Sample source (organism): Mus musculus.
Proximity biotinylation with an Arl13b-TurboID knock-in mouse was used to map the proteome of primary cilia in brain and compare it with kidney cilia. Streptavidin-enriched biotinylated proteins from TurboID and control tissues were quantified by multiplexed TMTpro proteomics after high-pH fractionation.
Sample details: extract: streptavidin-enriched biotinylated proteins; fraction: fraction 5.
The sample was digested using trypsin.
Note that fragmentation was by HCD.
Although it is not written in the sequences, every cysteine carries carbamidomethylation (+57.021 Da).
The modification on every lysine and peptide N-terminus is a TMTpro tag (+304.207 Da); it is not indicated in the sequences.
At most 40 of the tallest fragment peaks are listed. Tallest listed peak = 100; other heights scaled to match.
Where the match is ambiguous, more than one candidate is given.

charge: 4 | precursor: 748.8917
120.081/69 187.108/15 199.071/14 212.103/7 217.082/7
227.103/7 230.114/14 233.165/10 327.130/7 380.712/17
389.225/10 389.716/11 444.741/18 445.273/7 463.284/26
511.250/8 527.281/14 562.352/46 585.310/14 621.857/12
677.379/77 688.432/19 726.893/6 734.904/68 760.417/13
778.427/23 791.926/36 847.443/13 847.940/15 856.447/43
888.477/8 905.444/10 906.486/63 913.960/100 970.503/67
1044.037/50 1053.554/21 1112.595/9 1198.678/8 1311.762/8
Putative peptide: GTVDTQFIDENPELFQLRPAQNR (0.99)
Modified residues: only the fixed ones
Formula: C125[13C]7H207N35[15N]2O42
Cleavages seen: 12 of 22
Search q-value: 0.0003
Neutral mass: 2991.538 Da
Interpreted peaks: imm. F = 120.081 | DT-H2O internal = 199.071 | NP internal = 212.103 | DT internal = 217.082 | PE internal = 227.103 | TQ internal = 230.114 | b2-H2O = 445.273 | b2 = 463.284 | b3 = 562.352 | y5 = 585.310 | y10^2 = 621.857 | b4 = 677.379 | y12^2 = 734.904 | b5-H2O = 760.417 | b5 = 778.427 | y13^2 = 791.926 | y14-H2O^2 = 847.443 | y14-NH3^2 = 847.940 | y14^2 = 856.447 | b6-H2O = 888.477 | y15-NH3^2 = 905.444 | b6 = 906.486 | y15^2 = 913.960 | y16^2 = 970.503 | y17^2 = 1044.037 | b7 = 1053.554 | y9-NH3 = 1112.595